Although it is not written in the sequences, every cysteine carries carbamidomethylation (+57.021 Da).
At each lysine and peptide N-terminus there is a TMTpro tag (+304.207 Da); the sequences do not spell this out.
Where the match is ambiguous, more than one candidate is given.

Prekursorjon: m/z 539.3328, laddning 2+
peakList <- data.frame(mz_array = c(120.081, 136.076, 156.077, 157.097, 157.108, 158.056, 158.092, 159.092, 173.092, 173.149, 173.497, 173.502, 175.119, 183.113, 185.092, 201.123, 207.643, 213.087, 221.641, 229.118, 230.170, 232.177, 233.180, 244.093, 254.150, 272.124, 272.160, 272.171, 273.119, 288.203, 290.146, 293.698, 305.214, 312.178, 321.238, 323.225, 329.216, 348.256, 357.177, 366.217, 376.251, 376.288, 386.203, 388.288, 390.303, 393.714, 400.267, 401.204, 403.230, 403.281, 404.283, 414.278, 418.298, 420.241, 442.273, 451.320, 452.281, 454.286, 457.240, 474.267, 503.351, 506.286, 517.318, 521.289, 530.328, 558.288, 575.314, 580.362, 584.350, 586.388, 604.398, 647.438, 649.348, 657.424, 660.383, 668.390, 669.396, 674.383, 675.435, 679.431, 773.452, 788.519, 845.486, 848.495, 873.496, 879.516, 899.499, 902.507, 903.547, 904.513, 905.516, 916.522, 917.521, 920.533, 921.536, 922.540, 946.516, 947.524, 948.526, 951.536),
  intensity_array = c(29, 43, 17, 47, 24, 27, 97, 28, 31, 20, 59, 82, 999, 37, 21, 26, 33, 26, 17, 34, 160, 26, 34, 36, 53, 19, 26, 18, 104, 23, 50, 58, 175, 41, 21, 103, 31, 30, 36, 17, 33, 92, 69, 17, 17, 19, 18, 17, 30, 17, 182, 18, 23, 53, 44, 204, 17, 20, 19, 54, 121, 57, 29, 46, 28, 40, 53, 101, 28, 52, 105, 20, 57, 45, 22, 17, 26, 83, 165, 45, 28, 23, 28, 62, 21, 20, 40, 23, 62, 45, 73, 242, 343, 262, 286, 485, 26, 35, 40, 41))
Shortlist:
1. VVTALDR (0.99)
Modifications: only the fixed ones
Calculated monoisotopic mass: 1076.6514 Da
Precursor mass error: -0.4 ppm
Explained intensity: 40%
Bonds covered: 6 of 6
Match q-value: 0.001
Protein match: Paxillin (Pxn, Q66H76)
Residues: 423-429
Protein's organism: Rattus norvegicus
Fragment ions:
157.11,y_1-H2O
158.09,y_1-NH3
175.12,y_1
254.15,int(VTA-H2O)
272.16,int(VTA)
273.12,y_2-NH3
290.15,y_2
305.21,whole tag
376.29,a_1
386.20,y_3-NH3
401.20,int(TALD)
403.23,y_3
404.28,b_1
457.24,y_4-NH3
474.27,y_4
503.35,b_2
530.33,p-H2O(2+)
558.29,y_5-NH3
575.31,y_5
586.39,b_3-H2O
604.40,b_3
647.44,a_4
657.42,b_4-H2O
674.38,y_6
675.44,b_4
788.52,b_5
903.55,b_6

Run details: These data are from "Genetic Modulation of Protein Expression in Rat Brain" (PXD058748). The sample analysed here came from Rattus norvegicus. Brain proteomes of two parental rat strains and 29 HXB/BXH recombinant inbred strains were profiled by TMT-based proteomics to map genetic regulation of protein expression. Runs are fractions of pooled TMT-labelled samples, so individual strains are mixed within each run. Recorded for this sample: material: whole brain. Protease used: trypsin. How were the spectra acquired? On Orbitrap Fusion, using HCD.